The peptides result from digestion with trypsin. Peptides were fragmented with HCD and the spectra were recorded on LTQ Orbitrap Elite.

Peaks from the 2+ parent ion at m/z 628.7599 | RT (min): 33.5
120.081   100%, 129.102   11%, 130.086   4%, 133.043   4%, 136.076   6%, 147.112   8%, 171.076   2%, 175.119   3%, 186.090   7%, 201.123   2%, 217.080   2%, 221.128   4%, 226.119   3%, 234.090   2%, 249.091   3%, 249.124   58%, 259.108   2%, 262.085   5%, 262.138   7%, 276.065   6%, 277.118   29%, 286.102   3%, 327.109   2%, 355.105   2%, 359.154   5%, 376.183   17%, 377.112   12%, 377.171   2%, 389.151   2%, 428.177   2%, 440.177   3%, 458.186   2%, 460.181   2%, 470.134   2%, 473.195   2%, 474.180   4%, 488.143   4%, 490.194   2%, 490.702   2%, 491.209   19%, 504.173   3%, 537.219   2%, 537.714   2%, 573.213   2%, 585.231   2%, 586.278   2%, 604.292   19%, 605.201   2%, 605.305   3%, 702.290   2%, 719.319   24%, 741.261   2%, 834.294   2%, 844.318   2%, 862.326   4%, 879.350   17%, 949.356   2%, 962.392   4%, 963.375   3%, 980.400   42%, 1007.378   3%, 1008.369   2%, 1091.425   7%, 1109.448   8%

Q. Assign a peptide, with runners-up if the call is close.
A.
#1 FETC[Carbamidomethyl]DLDNDK | firm, 99%

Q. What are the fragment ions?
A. y1 (147.112); y2 (262.138); y3 (376.183); y4 (491.209); y5 (604.292); y6 (719.319); y7 (879.350); y7++ (440.177); y8 (980.400); y8++ (490.702); y9 (1109.448); b2 (277.118); y1-H2O (129.102); y1-NH3 (130.086); y3-NH3 (359.154); y4-H2O (473.195); y4-NH3 (474.180); y5-H2O (586.278); y6-NH3 (702.290); y7-NH3 (862.326); y8-H2O (962.392); y8-NH3 (963.375); y9-H2O (1091.425); b2-H2O (259.108); a2 (249.124); internal TC[Carbamidomethyl]-CO (234.090); internal TC[Carbamidomethyl] (262.085); internal C[Carbamidomethyl]D (276.065); internal TC[Carbamidomethyl]D (377.112); internal C[Carbamidomethyl]DL (389.151); internal DLDN (458.186); internal TC[Carbamidomethyl]DL (490.194); internal C[Carbamidomethyl]DLD (504.173); imm. F (120.081); imm. C(cam) (133.043)

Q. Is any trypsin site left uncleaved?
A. None present.

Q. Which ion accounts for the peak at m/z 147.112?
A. For m/z 147.112, the assignment is y1: the last residue (K), charge 1+.